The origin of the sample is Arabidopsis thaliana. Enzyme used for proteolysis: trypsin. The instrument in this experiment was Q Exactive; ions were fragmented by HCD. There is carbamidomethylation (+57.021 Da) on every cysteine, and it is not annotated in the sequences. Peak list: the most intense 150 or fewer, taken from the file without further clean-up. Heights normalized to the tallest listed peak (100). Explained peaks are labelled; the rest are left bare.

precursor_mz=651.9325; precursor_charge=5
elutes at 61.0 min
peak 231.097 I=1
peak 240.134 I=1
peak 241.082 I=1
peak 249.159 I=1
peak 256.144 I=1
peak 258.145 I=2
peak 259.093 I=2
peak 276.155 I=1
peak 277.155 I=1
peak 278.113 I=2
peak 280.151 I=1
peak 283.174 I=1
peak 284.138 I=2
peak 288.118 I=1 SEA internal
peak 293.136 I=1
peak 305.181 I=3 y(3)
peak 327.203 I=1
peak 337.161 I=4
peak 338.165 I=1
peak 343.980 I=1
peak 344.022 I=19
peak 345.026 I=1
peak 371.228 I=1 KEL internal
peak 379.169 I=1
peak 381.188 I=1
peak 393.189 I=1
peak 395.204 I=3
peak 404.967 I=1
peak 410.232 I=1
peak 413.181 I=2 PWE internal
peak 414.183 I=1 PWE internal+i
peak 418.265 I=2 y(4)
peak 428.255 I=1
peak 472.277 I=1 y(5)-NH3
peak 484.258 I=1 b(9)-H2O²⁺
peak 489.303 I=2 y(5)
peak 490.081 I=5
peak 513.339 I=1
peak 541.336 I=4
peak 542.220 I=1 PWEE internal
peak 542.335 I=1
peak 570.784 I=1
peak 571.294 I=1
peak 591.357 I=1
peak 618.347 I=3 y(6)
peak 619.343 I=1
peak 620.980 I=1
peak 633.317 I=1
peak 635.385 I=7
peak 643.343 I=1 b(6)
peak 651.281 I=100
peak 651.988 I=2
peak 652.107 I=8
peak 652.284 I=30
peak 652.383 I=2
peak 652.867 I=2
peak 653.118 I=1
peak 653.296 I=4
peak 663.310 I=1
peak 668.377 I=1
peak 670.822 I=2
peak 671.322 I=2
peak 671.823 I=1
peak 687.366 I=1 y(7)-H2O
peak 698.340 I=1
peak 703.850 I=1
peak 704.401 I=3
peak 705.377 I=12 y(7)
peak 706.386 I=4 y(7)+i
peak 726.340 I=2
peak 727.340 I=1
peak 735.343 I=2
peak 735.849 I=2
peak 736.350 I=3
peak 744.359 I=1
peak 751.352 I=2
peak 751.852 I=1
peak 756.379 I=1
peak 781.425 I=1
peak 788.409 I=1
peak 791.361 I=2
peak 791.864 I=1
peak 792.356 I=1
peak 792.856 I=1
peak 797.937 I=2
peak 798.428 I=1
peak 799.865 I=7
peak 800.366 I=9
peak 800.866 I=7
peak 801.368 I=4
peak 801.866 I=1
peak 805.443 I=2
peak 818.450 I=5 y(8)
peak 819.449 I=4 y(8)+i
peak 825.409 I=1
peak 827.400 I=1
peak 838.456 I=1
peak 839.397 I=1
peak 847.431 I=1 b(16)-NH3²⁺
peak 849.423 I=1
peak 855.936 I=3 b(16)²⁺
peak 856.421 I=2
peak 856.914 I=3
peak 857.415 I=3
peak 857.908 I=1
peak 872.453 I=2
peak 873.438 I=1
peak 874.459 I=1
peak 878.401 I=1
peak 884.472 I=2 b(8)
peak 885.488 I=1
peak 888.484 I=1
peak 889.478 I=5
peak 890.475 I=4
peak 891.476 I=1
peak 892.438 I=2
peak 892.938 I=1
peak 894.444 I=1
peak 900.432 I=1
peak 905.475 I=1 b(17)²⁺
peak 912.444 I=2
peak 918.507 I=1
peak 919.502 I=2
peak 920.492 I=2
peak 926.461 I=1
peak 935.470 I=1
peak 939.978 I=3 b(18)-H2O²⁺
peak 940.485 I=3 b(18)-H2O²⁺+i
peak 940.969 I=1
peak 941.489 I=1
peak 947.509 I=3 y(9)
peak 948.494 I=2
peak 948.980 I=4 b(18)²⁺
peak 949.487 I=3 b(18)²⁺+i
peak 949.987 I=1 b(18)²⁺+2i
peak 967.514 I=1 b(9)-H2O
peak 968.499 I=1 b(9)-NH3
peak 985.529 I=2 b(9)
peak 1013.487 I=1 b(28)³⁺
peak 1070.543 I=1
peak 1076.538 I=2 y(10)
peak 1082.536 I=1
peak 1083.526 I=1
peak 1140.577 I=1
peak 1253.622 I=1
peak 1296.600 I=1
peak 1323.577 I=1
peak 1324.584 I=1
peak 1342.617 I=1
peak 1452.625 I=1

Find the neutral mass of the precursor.
3254.626 Da, obtained as 5 × (m/z − 1.00728).

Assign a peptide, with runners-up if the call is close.
LSANKELQTPAKENGEVSPWEELSEALSAK
Conf.: almost certain
Other possibilities: nothing close
Probable co-eluting peptide: KADLLYNAIEESNGFFRCPVEK, 4+, precursor 650.83. Ions: y(2) at 276.155, b(5) at 541.336, b(6) at 704.401, y(6) at 788.409, b(8) at 889.478, y(7) at 935.470, y(8) at 1082.536